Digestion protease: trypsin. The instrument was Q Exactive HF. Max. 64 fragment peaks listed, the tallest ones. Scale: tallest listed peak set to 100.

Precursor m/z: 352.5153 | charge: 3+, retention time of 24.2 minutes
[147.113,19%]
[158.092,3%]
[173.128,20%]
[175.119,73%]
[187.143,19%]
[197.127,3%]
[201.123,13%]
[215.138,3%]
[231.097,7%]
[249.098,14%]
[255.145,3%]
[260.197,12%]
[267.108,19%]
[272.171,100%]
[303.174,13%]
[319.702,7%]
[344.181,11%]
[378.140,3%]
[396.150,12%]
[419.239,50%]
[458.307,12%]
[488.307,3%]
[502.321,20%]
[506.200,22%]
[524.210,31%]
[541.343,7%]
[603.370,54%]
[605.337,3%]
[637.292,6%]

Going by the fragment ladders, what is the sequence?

Precursor (3+) at m/z 352.5153: neutral mass 1054.524 Da.

The y series goes from the C-terminus, and its starting value is water plus a proton (19.018):
y1 175.119: +156.101 = R
y2 272.171: +97.052 = P
y3 419.239: +147.068 = F
Interval from the last y ion to the full peptide (MH+): 636.29 = a gap of unknown composition

In the b series, reading runs from the N-terminus and begins at a proton (1.007):
b2 267.108: +266.101 = a gap consistent with E + H
b3 396.150: +129.042 = E
b4 524.210: +128.060 = Q
b5 637.292: +113.082 = L/I
What remains between the final b ion and the whole peptide (MH+, less water)? 400.23 = a gap of unknown composition

Together the steps give (266.101 Da)EQLFPR, with each open stretch written as its mass. Each L may be isoleucine.

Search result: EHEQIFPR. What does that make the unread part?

266.101 = EH (calculated 266.102)
The whole peptide comes to 1054.520 Da, against 1054.524 measured.

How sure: 99%
Fragment annotation:
158.092,y1-NH3
175.119,y1
249.098,b2-H2O
255.145,y2-NH3
267.108,b2
272.171,y2
378.140,b3-H2O
396.150,b3
419.239,y3
506.200,b4-H2O
524.210,b4
637.292,b5